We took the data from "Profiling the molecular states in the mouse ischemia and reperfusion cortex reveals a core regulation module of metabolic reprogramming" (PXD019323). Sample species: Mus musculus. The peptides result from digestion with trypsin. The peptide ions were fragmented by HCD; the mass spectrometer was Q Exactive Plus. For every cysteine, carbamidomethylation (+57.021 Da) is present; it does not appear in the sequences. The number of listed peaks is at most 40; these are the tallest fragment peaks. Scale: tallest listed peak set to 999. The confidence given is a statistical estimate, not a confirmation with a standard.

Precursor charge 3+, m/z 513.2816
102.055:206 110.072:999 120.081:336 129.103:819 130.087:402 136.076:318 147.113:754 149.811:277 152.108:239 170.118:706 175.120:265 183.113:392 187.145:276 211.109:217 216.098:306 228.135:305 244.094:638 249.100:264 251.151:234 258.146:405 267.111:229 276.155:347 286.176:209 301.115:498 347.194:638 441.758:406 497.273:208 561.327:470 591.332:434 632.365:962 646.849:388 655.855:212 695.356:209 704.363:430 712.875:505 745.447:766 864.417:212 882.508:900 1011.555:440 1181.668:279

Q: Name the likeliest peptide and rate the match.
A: INEGLEHLAK[hydroxyisobutyryl]AEK
Chance of being right: 0.90

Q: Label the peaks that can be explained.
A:
ion	m/z
y1+	147.113
y2+	276.155
y3+	347.194
y4+	561.327
y5+	632.365
y6+	745.447
y7+	882.508
y7++	441.758
y8+	1011.555
y10+	1181.668
y10++	591.332
y11++	655.855
y12++	712.875
b2+	228.135
y1-H2O+	129.103
y1-NH3+	130.087
y2-H2O+	258.146
y8-H2O++	497.273
y11-H2O++	646.849
y12-NH3++	704.363
b2-NH3+	211.109
internal-NE-CO	216.098
internal-NE	244.094
internal-EH-H2O	249.100
internal-HL	251.151
internal-EH	267.111
internal-AK[hydroxyisobutyryl]	286.176
internal-NEG	301.115
imm(E)	102.055
imm(H)	110.072

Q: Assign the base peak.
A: Ion: imm(H). m/z: 110.072. Corresponds to the immonium ion of histidine.

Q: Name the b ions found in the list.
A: b2.

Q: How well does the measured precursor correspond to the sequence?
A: Referenced to the computed m/z of 513.2789, the error is +5.3 ppm.